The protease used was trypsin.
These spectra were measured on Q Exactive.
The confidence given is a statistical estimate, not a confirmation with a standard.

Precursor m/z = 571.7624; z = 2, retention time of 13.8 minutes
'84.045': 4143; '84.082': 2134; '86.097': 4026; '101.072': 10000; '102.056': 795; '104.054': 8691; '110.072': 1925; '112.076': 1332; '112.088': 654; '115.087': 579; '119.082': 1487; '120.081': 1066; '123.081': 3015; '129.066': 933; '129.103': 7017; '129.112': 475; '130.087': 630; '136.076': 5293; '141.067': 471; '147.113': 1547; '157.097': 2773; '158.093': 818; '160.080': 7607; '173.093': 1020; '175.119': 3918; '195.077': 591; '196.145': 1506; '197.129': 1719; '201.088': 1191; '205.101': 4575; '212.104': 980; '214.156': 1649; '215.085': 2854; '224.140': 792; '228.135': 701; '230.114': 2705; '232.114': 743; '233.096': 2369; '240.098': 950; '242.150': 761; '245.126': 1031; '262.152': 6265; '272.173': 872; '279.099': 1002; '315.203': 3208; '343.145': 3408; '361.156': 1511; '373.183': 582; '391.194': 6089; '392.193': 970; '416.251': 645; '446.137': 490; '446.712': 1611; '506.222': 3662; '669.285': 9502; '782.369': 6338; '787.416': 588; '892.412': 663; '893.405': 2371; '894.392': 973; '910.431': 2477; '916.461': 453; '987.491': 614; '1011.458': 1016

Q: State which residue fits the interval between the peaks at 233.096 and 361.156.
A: The step is 128.060; glutamine (Q) has residue mass 128.059 and matches it.

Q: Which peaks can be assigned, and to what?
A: 175.119 is y(1) +R, 262.152 is y(2) +S, 391.194 is y(3) +E, 506.222 is y(4) +D, 669.285 is y(5) +Y, 782.369 is y(6) +I, 910.431 is y(7) +Q, 233.096 is b(2) +MT, 361.156 is b(3) +Q, 158.093 is y(1)-NH3, 245.126 is y(2)-NH3, 373.183 is y(3)-H2O, 892.412 is y(7)-H2O, 893.405 is y(7)-NH3, 446.712 is y(7)-H2O++, 215.085 is b(2)-H2O, 343.145 is b(3)-H2O, 205.101 is a(2), 212.104 is int(TQ-H2O), 214.156 is int(QI-CO), 230.114 is int(TQ), 242.150 is int(QI), 279.099 is int(YD), 84.045 is imm(E-H2O), 86.097 is imm(L/I), 101.072 is imm(Q), 102.056 is imm(E), 104.054 is imm(M), 112.088 is imm(R-NH3), 136.076 is imm(Y)

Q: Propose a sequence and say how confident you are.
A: MTQIYDESR [99%]

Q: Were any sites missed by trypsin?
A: No, none.